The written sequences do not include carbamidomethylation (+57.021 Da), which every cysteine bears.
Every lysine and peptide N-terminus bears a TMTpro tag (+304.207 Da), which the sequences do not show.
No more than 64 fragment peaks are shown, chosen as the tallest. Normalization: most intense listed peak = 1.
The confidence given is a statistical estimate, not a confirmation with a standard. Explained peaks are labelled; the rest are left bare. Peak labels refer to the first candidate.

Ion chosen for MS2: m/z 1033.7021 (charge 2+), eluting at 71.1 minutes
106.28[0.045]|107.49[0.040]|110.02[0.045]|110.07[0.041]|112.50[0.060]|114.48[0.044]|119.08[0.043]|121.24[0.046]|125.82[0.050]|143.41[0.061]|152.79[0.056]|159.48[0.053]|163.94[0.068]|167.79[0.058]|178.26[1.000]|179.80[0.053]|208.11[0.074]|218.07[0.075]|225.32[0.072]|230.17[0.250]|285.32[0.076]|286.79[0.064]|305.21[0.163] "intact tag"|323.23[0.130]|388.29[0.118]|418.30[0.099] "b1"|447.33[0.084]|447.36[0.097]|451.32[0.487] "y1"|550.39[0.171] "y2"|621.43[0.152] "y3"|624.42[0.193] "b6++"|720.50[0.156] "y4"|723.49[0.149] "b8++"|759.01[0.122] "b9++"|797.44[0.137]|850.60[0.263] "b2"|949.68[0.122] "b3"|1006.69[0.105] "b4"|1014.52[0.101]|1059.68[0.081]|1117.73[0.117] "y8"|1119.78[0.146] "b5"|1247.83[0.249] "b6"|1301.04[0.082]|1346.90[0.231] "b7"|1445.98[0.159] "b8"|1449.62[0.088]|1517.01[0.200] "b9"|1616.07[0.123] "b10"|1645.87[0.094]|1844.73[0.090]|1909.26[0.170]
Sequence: LKVGLQVVAVK - confident
Modified residues: only the fixed ones
Chemical formula: C78[13C]21H175N17[15N]6O22
Mass error: +4.2 ppm
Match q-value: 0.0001
Species: Mus musculus
Neutral mass: 2065.390 Da

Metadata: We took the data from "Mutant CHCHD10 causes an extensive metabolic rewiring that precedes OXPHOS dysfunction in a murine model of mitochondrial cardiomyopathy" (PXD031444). The sample was prepared from Mus musculus. Sample conditions: material: heart. Peptides were generated by digestion with trypsin. Instrument and fragmentation method: Orbitrap Fusion Lumos, HCD.